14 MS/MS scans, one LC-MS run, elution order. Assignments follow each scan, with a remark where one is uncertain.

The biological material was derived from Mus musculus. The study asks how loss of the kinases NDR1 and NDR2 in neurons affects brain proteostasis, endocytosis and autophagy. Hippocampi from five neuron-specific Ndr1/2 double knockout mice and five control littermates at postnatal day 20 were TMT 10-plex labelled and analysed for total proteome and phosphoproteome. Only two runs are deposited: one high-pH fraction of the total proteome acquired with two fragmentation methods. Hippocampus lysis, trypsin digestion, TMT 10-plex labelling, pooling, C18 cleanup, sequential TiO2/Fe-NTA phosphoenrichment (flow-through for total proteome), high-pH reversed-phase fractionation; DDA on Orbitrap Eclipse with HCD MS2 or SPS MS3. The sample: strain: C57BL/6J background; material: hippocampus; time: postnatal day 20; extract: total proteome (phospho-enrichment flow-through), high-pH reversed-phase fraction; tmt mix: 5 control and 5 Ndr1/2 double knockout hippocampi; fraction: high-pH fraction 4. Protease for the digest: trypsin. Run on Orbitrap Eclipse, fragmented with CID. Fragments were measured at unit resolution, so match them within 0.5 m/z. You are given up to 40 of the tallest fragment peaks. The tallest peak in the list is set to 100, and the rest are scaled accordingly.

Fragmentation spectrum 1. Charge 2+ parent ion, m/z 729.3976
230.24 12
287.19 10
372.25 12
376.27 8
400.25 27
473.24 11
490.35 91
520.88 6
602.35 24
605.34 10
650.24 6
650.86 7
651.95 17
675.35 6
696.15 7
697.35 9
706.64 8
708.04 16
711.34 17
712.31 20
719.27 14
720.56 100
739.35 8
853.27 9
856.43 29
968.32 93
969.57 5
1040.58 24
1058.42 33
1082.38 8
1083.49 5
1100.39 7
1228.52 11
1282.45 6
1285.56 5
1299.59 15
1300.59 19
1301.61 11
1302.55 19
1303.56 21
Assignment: (+229.16)-GIW(+15.99)HNDNK(+229.16)
Estimated probability: 0.75
What each peak is:
230.24 12 ?
287.19 10 b1
372.25 12 a2
376.27 8 y1
400.25 27 b2
473.24 11 y2-NH3
490.35 91 y2
520.88 6 y6-H2O 2+
602.35 24 b3
605.34 10 y3
650.24 6 ?
650.86 7 ?
651.95 17 ?
675.35 6 ?
696.15 7 ?
697.35 9 ?
706.64 8 ?
708.04 16 ?
711.34 17 ?
712.31 20 ?
719.27 14 y4
720.56 100 parent-H2O 2+
739.35 8 b4
853.27 9 ?
856.43 29 y5
968.32 93 b6
969.57 5 ?
1040.58 24 y6-H2O
1058.42 33 y6
1082.38 8 b7
1083.49 5 b7 iso1
1100.39 7 ?
1228.52 11 ?
1282.45 6 ?
1285.56 5 ?
1299.59 15 ?
1300.59 19 ?
1301.61 11 ?
1302.55 19 ?
1303.56 21 ?

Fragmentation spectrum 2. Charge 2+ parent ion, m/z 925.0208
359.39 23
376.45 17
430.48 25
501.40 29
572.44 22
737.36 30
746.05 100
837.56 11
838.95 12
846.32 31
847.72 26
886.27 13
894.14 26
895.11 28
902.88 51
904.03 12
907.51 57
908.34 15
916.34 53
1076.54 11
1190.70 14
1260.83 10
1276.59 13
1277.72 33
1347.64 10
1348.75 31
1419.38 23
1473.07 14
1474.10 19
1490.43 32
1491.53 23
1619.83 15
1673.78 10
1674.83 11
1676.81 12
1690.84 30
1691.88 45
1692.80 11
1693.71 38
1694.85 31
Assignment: (+229.16)-EAAASNTNTLNRK(+229.16) with an M+1 precursor
Estimated probability: 0.45
Also possible: (+229.16)-EAAASNTN(+0.98)TLNRK(+229.16) 0.05
Deamidation and a 13C precursor both add about 1 Da.
What each peak is (top candidate):
359.39 23 b1
376.45 17 y1
430.48 25 b2
501.40 29 b3
572.44 22 b4
737.36 30 ?
746.05 100 ?
837.56 11 ?
838.95 12 ?
846.32 31 ?
847.72 26 ?
886.27 13 ?
894.14 26 ?
895.11 28 ?
902.88 51 ?
904.03 12 ?
907.51 57 ?
908.34 15 ?
916.34 53 ?
1076.54 11 ?
1190.70 14 ?
1260.83 10 ?
1276.59 13 ?
1277.72 33 ?
1347.64 10 ?
1348.75 31 ?
1419.38 23 ?
1473.07 14 b12 or y12-NH3
1474.10 19 ?
1490.43 32 ?
1491.53 23 ?
1619.83 15 ?
1673.78 10 ?
1674.83 11 ?
1676.81 12 ?
1690.84 30 ?
1691.88 45 ?
1692.80 11 ?
1693.71 38 ?
1694.85 31 ?

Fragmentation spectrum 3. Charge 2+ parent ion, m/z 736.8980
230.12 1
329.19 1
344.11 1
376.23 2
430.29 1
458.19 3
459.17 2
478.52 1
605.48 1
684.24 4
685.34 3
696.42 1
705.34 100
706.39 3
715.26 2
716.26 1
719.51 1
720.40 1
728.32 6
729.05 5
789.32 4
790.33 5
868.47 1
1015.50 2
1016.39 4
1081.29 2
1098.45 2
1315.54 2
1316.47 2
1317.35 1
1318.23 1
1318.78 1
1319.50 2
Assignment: (+229.16)-NNPEPW(+15.99)NK(+229.16)
Estimated probability: 0.35
Also possible: (+229.16)-NNPEP(+15.99)WNK(+229.16) 0.05
The fragments leave the site open.
What each peak is (top candidate):
230.12 1 ?
329.19 1 ?
344.11 1 b1
376.23 2 y1
430.29 1 ?
458.19 3 b2
459.17 2 ?
478.52 1 ?
605.48 1 ?
684.24 4 b4
685.34 3 ?
696.42 1 ?
705.34 100 ?
706.39 3 ?
715.26 2 ?
716.26 1 ?
719.51 1 ?
720.40 1 ?
728.32 6 ?
729.05 5 ?
789.32 4 y4
790.33 5 ?
868.47 1 ?
1015.50 2 ?
1016.39 4 ?
1081.29 2 ?
1098.45 2 ?
1315.54 2 ?
1316.47 2 ?
1317.35 1 ?
1318.23 1 ?
1318.78 1 ?
1319.50 2 ?

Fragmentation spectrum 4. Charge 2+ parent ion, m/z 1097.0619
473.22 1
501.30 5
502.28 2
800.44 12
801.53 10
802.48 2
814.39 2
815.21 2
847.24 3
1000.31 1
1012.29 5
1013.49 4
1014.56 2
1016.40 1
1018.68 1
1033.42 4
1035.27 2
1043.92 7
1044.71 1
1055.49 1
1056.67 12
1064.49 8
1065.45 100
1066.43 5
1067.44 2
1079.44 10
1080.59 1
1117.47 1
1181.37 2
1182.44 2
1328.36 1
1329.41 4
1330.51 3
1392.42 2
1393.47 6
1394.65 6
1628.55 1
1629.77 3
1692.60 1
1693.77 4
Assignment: (+229.16)-VGDAQGM(+15.99)FEPDGGGRPK(+229.16) with an M+1 precursor
Estimated probability: 0.55
What each peak is:
473.22 1 ?
501.30 5 b3
502.28 2 b3 iso1
800.44 12 y6
801.53 10 ?
802.48 2 ?
814.39 2 ?
815.21 2 ?
847.24 3 ?
1000.31 1 ?
1012.29 5 y8
1013.49 4 ?
1014.56 2 ?
1016.40 1 ?
1018.68 1 ?
1033.42 4 b8-H2O
1035.27 2 ?
1043.92 7 ?
1044.71 1 ?
1055.49 1 ?
1056.67 12 ?
1064.49 8 ?
1065.45 100 ?
1066.43 5 ?
1067.44 2 ?
1079.44 10 ?
1080.59 1 ?
1117.47 1 ?
1181.37 2 ?
1182.44 2 ?
1328.36 1 ?
1329.41 4 ?
1330.51 3 ?
1392.42 2 ?
1393.47 6 ?
1394.65 6 ?
1628.55 1 ?
1629.77 3 ?
1692.60 1 ?
1693.77 4 ?

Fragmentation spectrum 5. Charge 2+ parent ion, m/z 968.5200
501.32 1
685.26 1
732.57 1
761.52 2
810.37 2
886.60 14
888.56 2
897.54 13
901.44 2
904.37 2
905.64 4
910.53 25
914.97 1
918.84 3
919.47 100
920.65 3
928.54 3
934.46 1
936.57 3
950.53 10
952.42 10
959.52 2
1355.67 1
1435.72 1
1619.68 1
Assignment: (+229.16)-SPSPSPTS(+79.97)PGSLRK(+229.16)
Estimated probability: 0.70
What each peak is:
501.32 1 b3
685.26 1 ?
732.57 1 y4
761.52 2 y13-H3PO4 2+
810.37 2 y13 2+
886.60 14 y6
888.56 2 ?
897.54 13 ?
901.44 2 ?
904.37 2 ?
905.64 4 ?
910.53 25 ?
914.97 1 ?
918.84 3 ?
919.47 100 parent-H3PO4 2+
920.65 3 ?
928.54 3 ?
934.46 1 ?
936.57 3 ?
950.53 10 ?
952.42 10 b8-H3PO4
959.52 2 ?
1355.67 1 ?
1435.72 1 ?
1619.68 1 ?

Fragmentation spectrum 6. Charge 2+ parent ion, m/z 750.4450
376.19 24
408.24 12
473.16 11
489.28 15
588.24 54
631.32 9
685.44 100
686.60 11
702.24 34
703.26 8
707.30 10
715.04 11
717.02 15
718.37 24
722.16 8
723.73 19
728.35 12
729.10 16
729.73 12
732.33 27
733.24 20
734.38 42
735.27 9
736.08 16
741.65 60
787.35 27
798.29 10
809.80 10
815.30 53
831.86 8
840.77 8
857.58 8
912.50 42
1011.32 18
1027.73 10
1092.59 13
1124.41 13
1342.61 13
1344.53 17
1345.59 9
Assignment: (+229.16)-GGQ(+0.98)DNIPVLK(+229.16)
Estimated probability: 0.95
What each peak is:
376.19 24 y1
408.24 12 ?
473.16 11 b3
489.28 15 y2
588.24 54 b4
631.32 9 ?
685.44 100 y4
686.60 11 y4 iso1
702.24 34 b5
703.26 8 b5 iso1
707.30 10 ?
715.04 11 ?
717.02 15 ?
718.37 24 ?
722.16 8 ?
723.73 19 ?
728.35 12 ?
729.10 16 ?
729.73 12 ?
732.33 27 ?
733.24 20 ?
734.38 42 ?
735.27 9 ?
736.08 16 ?
741.65 60 parent-H2O 2+
787.35 27 a6
798.29 10 b6-NH3
809.80 10 ?
815.30 53 b6
831.86 8 ?
840.77 8 ?
857.58 8 ?
912.50 42 y6
1011.32 18 b8
1027.73 10 ?
1092.59 13 ?
1124.41 13 b9
1342.61 13 ?
1344.53 17 ?
1345.59 9 ?

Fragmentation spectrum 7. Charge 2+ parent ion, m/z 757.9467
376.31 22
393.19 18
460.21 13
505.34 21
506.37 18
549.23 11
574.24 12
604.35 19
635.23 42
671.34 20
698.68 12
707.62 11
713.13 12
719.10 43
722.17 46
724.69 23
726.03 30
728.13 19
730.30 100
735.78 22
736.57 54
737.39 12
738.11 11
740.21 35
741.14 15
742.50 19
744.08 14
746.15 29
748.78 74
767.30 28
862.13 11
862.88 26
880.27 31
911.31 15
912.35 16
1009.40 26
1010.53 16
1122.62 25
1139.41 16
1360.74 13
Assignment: (+229.16)-YIEIYVQ(+0.98)K(+229.16)
Estimated probability: 0.99
What each peak is:
376.31 22 y1
393.19 18 b1
460.21 13 ?
505.34 21 y2
506.37 18 ?
549.23 11 ?
574.24 12 ?
604.35 19 y3
635.23 42 b3
671.34 20 ?
698.68 12 ?
707.62 11 ?
713.13 12 ?
719.10 43 ?
722.17 46 ?
724.69 23 ?
726.03 30 ?
728.13 19 ?
730.30 100 b4-H2O
735.78 22 ?
736.57 54 ?
737.39 12 ?
738.11 11 ?
740.21 35 ?
741.14 15 ?
742.50 19 ?
744.08 14 ?
746.15 29 ?
748.78 74 parent-H2O 2+
767.30 28 y4
862.13 11 ?
862.88 26 ?
880.27 31 y5
911.31 15 b5
912.35 16 ?
1009.40 26 y6
1010.53 16 ?
1122.62 25 y7
1139.41 16 b7
1360.74 13 ?

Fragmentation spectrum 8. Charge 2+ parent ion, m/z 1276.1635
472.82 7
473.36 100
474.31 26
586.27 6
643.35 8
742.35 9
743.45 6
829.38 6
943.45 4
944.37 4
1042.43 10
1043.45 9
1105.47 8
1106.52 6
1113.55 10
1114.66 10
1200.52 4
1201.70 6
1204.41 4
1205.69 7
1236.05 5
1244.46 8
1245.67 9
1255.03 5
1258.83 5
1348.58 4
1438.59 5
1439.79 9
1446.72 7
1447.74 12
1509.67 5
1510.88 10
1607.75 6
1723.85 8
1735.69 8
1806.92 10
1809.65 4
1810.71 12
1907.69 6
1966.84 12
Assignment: (+229.16)-DQIGVSGGVASFVC(+57.02)QATGDPK(+229.16)
Estimated probability: 0.99
What each peak is:
472.82 7 ?
473.36 100 y2
474.31 26 y2 iso1
586.27 6 b3
643.35 8 b4
742.35 9 b5
743.45 6 b5 iso1
829.38 6 b6
943.45 4 b8
944.37 4 ?
1042.43 10 b9
1043.45 9 ?
1105.47 8 y8
1106.52 6 y8 iso1
1113.55 10 b10
1114.66 10 ?
1200.52 4 b11
1201.70 6 ?
1204.41 4 y9
1205.69 7 ?
1236.05 5 ?
1244.46 8 ?
1245.67 9 ?
1255.03 5 ?
1258.83 5 ?
1348.58 4 ?
1438.59 5 y11
1439.79 9 ?
1446.72 7 b13
1447.74 12 ?
1509.67 5 y12
1510.88 10 ?
1607.75 6 ?
1723.85 8 ?
1735.69 8 ?
1806.92 10 ?
1809.65 4 ?
1810.71 12 ?
1907.69 6 ?
1966.84 12 ?

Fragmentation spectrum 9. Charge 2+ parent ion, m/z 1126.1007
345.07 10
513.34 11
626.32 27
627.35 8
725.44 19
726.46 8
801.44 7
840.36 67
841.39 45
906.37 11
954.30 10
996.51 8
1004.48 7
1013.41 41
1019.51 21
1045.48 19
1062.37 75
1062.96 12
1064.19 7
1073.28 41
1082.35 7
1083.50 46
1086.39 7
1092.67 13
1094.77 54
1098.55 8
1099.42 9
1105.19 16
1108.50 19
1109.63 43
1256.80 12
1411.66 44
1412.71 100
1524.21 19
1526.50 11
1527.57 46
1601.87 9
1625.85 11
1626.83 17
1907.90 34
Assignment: (+229.16)-DPAIVN(+0.98)GVYWSESLNK(+229.16)
Estimated probability: 0.98
What each peak is:
345.07 10 b1
513.34 11 b3
626.32 27 b4
627.35 8 b4 iso1
725.44 19 b5
726.46 8 b5 iso1
801.44 7 y5-H2O
840.36 67 b6
841.39 45 b6 iso1
906.37 11 y6
954.30 10 y15 2+
996.51 8 b8
1004.48 7 ?
1013.41 41 ?
1019.51 21 ?
1045.48 19 ?
1062.37 75 ?
1062.96 12 ?
1064.19 7 ?
1073.28 41 ?
1082.35 7 ?
1083.50 46 ?
1086.39 7 ?
1092.67 13 y7
1094.77 54 ?
1098.55 8 ?
1099.42 9 ?
1105.19 16 ?
1108.50 19 ?
1109.63 43 ?
1256.80 12 ?
1411.66 44 y10
1412.71 100 ?
1524.21 19 ?
1526.50 11 y11
1527.57 46 ?
1601.87 9 ?
1625.85 11 y12
1626.83 17 ?
1907.90 34 ?

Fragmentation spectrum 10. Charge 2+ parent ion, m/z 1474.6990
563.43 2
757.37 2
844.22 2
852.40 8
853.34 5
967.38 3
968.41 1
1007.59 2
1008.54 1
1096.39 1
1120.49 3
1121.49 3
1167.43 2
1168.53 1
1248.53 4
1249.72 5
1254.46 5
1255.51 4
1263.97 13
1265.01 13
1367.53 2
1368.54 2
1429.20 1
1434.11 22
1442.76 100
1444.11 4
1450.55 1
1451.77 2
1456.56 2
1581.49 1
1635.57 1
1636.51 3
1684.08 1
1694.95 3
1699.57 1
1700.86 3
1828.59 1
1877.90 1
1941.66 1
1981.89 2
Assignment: (+229.16)-VNWQSYLQGQM(+15.99)ISAEDC(+57.02)EFIQR with an M+1 precursor
Estimated probability: 0.40
Also possible: (+229.16)-VNWQSYLQ(+0.98)GQM(+15.99)ISAEDC(+57.02)EFIQR 0.35; (+229.16)-VNWQSYLQGQ(+0.98)M(+15.99)ISAEDC(+57.02)EFIQR 0.20
Deamidation and a 13C precursor both add about 1 Da.
What each peak is (top candidate):
563.43 2 ?
757.37 2 b4
844.22 2 ?
852.40 8 y6
853.34 5 y6 iso1
967.38 3 y7
968.41 1 y7 iso1
1007.59 2 b6
1008.54 1 b6 iso1
1096.39 1 y8
1120.49 3 b7
1121.49 3 b7 iso1
1167.43 2 y9
1168.53 1 y9 iso1
1248.53 4 b8
1249.72 5 ?
1254.46 5 y10
1255.51 4 y10 iso1
1263.97 13 ?
1265.01 13 ?
1367.53 2 y11
1368.54 2 y11 iso1
1429.20 1 ?
1434.11 22 ?
1442.76 100 ?
1444.11 4 ?
1450.55 1 ?
1451.77 2 ?
1456.56 2 ?
1581.49 1 ?
1635.57 1 ?
1636.51 3 ?
1684.08 1 ?
1694.95 3 ?
1699.57 1 ?
1700.86 3 ?
1828.59 1 ?
1877.90 1 ?
1941.66 1 ?
1981.89 2 ?

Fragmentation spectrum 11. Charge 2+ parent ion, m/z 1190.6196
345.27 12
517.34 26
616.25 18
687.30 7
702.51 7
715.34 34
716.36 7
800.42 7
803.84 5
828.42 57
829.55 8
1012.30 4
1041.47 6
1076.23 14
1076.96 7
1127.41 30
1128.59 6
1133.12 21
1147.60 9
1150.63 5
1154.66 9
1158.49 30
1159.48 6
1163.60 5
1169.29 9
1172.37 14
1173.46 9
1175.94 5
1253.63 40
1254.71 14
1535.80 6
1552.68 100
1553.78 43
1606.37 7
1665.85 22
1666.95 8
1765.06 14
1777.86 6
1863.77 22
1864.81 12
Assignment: (+229.16)-N(+0.98)GDVVIPSDYFQIVGGSNLR
Estimated probability: 0.85
What each peak is:
345.27 12 b1
517.34 26 b3
616.25 18 b4
687.30 7 a5
702.51 7 y7
715.34 34 b5
716.36 7 b5 iso1
800.42 7 a6
803.84 5 ?
828.42 57 b6
829.55 8 b6 iso1
1012.30 4 b8
1041.47 6 ?
1076.23 14 ?
1076.96 7 ?
1127.41 30 b9
1128.59 6 b9 iso1
1133.12 21 ?
1147.60 9 ?
1150.63 5 ?
1154.66 9 ?
1158.49 30 ?
1159.48 6 ?
1163.60 5 ?
1169.29 9 ?
1172.37 14 ?
1173.46 9 ?
1175.94 5 ?
1253.63 40 y11
1254.71 14 y11 iso1
1535.80 6 y14-NH3
1552.68 100 y14
1553.78 43 y14 iso1
1606.37 7 ?
1665.85 22 y15
1666.95 8 y15 iso1
1765.06 14 y16
1777.86 6 b14
1863.77 22 y17
1864.81 12 y17 iso1

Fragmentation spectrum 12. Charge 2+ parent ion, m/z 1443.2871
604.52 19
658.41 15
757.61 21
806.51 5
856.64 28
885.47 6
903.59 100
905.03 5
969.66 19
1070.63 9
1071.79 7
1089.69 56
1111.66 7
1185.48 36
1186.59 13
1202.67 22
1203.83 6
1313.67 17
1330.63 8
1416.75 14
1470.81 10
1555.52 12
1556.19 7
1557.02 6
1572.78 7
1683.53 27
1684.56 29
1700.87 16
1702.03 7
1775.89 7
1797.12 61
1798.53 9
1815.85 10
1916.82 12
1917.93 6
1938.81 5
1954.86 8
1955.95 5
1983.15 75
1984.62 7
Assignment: (+229.16)-TAGAQVVLTDQELQLWPSDLDK(+229.16)
Estimated probability: 0.99
What each peak is:
604.52 19 y3
658.41 15 b5
757.61 21 b6
806.51 5 y5
856.64 28 b7
885.47 6 y6-H2O
903.59 100 y6
905.03 5 ?
969.66 19 b8
1070.63 9 b9
1071.79 7 b9 iso1
1089.69 56 y7
1111.66 7 ?
1185.48 36 b10
1186.59 13 b10 iso1
1202.67 22 y8
1203.83 6 y8 iso1
1313.67 17 b11 or y9-NH3
1330.63 8 y9
1416.75 14 ?
1470.81 10 ?
1555.52 12 ?
1556.19 7 ?
1557.02 6 ?
1572.78 7 y11
1683.53 27 ?
1684.56 29 ?
1700.87 16 y12
1702.03 7 y12 iso1
1775.89 7 ?
1797.12 61 b15
1798.53 9 ?
1815.85 10 y13
1916.82 12 y14
1917.93 6 y14 iso1
1938.81 5 ?
1954.86 8 ?
1955.95 5 ?
1983.15 75 b16
1984.62 7 ?

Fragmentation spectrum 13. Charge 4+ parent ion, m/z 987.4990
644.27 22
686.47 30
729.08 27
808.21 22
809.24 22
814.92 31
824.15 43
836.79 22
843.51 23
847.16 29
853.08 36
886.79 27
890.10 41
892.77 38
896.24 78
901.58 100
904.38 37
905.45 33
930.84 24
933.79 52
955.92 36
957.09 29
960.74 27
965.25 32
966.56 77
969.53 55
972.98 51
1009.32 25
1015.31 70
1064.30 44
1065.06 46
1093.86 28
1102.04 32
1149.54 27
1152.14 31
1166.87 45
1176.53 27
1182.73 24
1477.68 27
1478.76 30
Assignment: (+229.16)-TEEREQQLQSTLQQAQGFHSEIEDFLLELNR with an M+1 precursor
Estimated probability: 0.65
Also possible: (+229.16)-TEEREQQLQSTLQ(+0.98)QAQGFHSEIEDFLLELNR 0.10
Deamidation and a 13C precursor both add about 1 Da.
What each peak is (top candidate):
644.27 22 y5
686.47 30 b9 2+
729.08 27 ?
808.21 22 y13 2+
809.24 22 ?
814.92 31 ?
824.15 43 ?
836.79 22 b12 2+
843.51 23 ?
847.16 29 ?
853.08 36 b20 3+
886.79 27 ?
890.10 41 ?
892.77 38 ?
896.24 78 ?
901.58 100 ?
904.38 37 y7
905.45 33 ?
930.84 24 ?
933.79 52 ?
955.92 36 ?
957.09 29 ?
960.74 27 ?
965.25 32 ?
966.56 77 ?
969.53 55 ?
972.98 51 ?
1009.32 25 y17 2+ or b24-NH3 3+
1015.31 70 ?
1064.30 44 b16 2+ or b25 3+
1065.06 46 ?
1093.86 28 ?
1102.04 32 ?
1149.54 27 ?
1152.14 31 ?
1166.87 45 b18 2+
1176.53 27 ?
1182.73 24 ?
1477.68 27 y12
1478.76 30 y12 iso1

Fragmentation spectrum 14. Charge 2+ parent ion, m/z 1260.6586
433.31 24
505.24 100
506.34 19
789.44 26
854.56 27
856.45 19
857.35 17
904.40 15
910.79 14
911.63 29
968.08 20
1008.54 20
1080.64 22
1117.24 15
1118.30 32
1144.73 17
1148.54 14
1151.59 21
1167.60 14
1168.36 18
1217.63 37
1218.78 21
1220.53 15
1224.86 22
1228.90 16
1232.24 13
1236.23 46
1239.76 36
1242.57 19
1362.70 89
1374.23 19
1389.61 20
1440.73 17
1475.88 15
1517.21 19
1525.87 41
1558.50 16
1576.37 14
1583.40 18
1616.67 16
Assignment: (+229.16)-C(+57.02)DPPLEVTDLFVDIQDGK(+229.16) with an M+1 precursor
Estimated probability: 0.55
What each peak is:
433.31 24 y2
505.24 100 b2
506.34 19 b2 iso1
789.44 26 y5
854.56 27 y13 2+
856.45 19 ?
857.35 17 ?
904.40 15 y6
910.79 14 ?
911.63 29 ?
968.08 20 ?
1008.54 20 y16 2+
1080.64 22 ?
1117.24 15 ?
1118.30 32 ?
1144.73 17 ?
1148.54 14 ?
1151.59 21 ?
1167.60 14 ?
1168.36 18 ?
1217.63 37 ?
1218.78 21 ?
1220.53 15 ?
1224.86 22 ?
1228.90 16 ?
1232.24 13 ?
1236.23 46 ?
1239.76 36 ?
1242.57 19 ?
1362.70 89 ?
1374.23 19 ?
1389.61 20 ?
1440.73 17 ?
1475.88 15 ?
1517.21 19 ?
1525.87 41 ?
1558.50 16 ?
1576.37 14 ?
1583.40 18 ?
1616.67 16 ?